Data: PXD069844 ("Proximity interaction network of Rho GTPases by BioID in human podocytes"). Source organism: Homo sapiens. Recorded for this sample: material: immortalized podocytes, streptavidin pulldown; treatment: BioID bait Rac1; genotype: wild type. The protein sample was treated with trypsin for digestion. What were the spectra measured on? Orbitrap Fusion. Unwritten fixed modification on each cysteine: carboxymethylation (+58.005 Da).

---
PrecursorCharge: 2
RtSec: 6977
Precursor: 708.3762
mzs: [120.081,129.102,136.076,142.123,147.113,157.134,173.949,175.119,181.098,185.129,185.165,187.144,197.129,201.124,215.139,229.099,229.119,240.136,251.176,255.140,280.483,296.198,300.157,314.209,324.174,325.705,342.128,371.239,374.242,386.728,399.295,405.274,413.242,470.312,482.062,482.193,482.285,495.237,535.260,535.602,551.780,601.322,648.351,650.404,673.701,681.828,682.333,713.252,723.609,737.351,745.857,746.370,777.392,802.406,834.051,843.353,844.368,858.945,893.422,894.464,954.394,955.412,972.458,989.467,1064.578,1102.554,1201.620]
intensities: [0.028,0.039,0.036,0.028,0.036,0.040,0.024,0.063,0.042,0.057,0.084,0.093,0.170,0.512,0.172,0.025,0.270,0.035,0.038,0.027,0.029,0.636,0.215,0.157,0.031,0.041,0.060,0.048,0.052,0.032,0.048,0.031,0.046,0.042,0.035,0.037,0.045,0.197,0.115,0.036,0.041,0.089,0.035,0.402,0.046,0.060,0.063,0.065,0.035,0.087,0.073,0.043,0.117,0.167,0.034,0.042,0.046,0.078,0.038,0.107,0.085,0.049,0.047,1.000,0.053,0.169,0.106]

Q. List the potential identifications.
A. LTVLPDEICNLK [99%]

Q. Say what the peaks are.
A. 989.467 is y8 | 296.198 is b3-H2O | 201.124 is internal-TV | 495.237 is y8^2+ | 215.139 is b2 | 197.129 is b2-H2O | 1102.554 is y9 | 314.209 is b3 | 777.392 is y6 | 535.260 is y4 | 1201.620 is y10 | 187.144 is a2 | 601.322 is y10^2+ | 374.242 is y3 | 972.458 is y8-NH3 | 551.780 is y9^2+ | 129.102 is y1-H2O | 147.113 is y1 | 648.351 is y5